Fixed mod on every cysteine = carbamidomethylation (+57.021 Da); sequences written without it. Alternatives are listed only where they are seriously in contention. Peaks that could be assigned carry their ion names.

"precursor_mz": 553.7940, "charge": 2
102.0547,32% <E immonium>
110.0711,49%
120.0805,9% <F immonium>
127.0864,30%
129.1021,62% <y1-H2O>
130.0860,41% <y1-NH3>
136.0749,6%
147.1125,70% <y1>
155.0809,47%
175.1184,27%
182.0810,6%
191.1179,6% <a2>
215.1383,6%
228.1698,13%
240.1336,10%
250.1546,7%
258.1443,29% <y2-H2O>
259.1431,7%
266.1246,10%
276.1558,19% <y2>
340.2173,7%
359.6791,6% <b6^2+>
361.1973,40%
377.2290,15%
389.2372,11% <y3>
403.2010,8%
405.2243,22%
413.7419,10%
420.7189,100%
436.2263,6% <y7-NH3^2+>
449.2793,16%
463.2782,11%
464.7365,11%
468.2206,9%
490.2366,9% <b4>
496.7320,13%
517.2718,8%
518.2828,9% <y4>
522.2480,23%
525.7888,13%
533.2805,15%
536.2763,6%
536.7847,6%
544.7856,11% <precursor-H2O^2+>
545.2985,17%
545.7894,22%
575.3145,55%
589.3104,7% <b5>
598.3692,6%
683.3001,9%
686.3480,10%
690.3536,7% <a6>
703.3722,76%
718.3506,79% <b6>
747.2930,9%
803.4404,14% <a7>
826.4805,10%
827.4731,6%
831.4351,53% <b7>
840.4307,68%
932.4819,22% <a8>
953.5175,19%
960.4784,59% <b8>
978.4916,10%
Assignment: AFRDVELEK
How sure: 99%
PTMs: none
Cleavages seen: 5 of 8
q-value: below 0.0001
Neutral mass: 1105.573 Da

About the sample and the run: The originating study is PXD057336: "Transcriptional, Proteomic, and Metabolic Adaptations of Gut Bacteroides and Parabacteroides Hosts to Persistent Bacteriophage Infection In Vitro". Protease for the digest: trypsin. Measured on Orbitrap Exploris 480 (HCD).